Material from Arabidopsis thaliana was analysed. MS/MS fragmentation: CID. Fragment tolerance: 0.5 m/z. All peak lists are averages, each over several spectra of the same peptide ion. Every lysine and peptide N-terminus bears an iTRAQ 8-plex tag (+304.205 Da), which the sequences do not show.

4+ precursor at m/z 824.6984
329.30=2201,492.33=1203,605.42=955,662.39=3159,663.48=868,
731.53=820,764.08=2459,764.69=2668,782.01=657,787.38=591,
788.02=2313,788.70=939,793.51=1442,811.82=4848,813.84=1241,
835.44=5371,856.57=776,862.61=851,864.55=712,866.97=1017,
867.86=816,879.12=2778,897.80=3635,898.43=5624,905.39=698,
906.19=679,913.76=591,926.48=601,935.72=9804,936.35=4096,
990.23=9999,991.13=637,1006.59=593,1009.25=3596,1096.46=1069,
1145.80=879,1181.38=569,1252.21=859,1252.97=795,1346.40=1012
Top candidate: GVWPGDKLTGITGGDQVAAAMGIYGPR - 90%
Modified residues: only the fixed ones; Elemental formula: C133[13C]14H235N39[15N]2O42S; Intensity explained: 33%; Backbone bonds with an ion: 11 of 26; From protein: Sedoheptulose-1,7-bisphosphatase, chloroplastic (At3g55800, P46283); Location: 196-222; Residues whose order the peaks leave open: G1-L8, G10-Q16, G25-R27
Peak annotations: 329.30 y3 | 492.33 y4 | 605.42 y5 | 662.39 y6 | 663.48 y6 M+1 | 731.53 b8++ | 782.01 b9++ | 793.51 y7 | 864.55 y8 | 866.97 b11++ or y18++ | 935.72 y9 | 1006.59 y10 | 1096.46 b16++ | 1145.80 b17++ | 1181.38 b18++ | 1252.21 b20++ | 1346.40 b22++